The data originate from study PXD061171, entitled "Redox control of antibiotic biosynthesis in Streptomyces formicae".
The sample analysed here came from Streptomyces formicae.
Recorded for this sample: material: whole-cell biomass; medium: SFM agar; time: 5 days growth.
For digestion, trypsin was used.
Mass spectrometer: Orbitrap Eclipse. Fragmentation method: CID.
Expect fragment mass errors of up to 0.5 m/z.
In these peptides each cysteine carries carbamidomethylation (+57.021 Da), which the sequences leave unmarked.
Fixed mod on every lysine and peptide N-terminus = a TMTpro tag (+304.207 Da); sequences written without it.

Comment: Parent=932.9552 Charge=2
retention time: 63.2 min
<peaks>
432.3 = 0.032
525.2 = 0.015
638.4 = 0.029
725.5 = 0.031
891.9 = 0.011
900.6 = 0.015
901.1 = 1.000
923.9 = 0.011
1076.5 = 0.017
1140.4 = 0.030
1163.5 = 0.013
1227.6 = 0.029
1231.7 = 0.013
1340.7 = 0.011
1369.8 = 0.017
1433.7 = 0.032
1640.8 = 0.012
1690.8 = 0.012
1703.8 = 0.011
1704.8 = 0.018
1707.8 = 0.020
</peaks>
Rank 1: GYLSPYM[Oxidation]VSDQER (strong)
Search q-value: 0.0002
Order not fixed by the main ion series: G1-L3, P5-V8, S9-D10, Q11-E12
Peak assignments:
<peaks>
432.3 = 0.032 <y3>
525.2 = 0.015 <?>
638.4 = 0.029 <b3>
725.5 = 0.031 <b4>
891.9 = 0.011 <?>
900.6 = 0.015 <?>
901.1 = 1.000 <?>
923.9 = 0.011 <?>
1076.5 = 0.017 <?>
1140.4 = 0.030 <y9>
1163.5 = 0.013 <?>
1227.6 = 0.029 <y10>
1231.7 = 0.013 <b8>
1340.7 = 0.011 <?>
1369.8 = 0.017 <?>
1433.7 = 0.032 <b10>
1640.8 = 0.012 <?>
1690.8 = 0.012 <b12>
1703.8 = 0.011 <?>
1704.8 = 0.018 <?>
1707.8 = 0.020 <?>
</peaks>